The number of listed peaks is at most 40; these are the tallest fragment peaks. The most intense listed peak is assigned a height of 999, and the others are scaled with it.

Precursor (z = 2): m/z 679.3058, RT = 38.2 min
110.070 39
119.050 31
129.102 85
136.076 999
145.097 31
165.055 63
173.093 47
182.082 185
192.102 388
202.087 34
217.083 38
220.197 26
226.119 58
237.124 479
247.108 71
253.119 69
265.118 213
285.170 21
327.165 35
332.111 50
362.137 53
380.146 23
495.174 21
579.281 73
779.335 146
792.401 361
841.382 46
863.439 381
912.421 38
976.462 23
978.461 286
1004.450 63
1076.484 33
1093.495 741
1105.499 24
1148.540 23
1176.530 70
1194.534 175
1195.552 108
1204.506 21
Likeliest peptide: YTDDAGRPQTAY (firm)
Formula: C58H84N16O22; Calculated monoisotopic mass: 1356.5946 Da; Mass error: +1.8 ppm; Matched intensity: 84%; Cleavages seen: 9 of 11; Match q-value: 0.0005; Observed mass: 1356.597 Da; Order not shown by the fragments: G6-R7, P8-Q9
Fragment matches: [(182.08, "y1 +Y"), (253.12, "y2 +A"), (579.28, "y5 +PQT"), (792.40, "y7 +GR"), (863.44, "y8 +A"), (978.46, "y9 +D"), (1093.50, "y10 +D"), (1194.53, "y11 +T"), (265.12, "b2 +YT"), (380.15, "b3 +D"), (495.17, "b4 +D"), (779.34, "b7 +AGR"), (1004.45, "b9 +PQ"), (1105.50, "b10 +T"), (1176.53, "b11 +A"), (247.11, "b2-H2O"), (362.14, "b3-H2O"), (237.12, "a2"), (1148.54, "a11"), (145.10, "internal TA-CO"), (173.09, "internal TA"), (217.08, "internal TD"), (226.12, "internal PQ"), (285.17, "internal AGR"), (327.17, "internal PQT"), (332.11, "internal TDD"), (136.08, "imm. Y")]

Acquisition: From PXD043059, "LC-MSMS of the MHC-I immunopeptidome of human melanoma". Derived from Homo sapiens. Conditions of this sample: extract: MHC class I immunoprecipitated peptides. Undigested sample; no protease applied. Mass spectrometer used: orbitrap.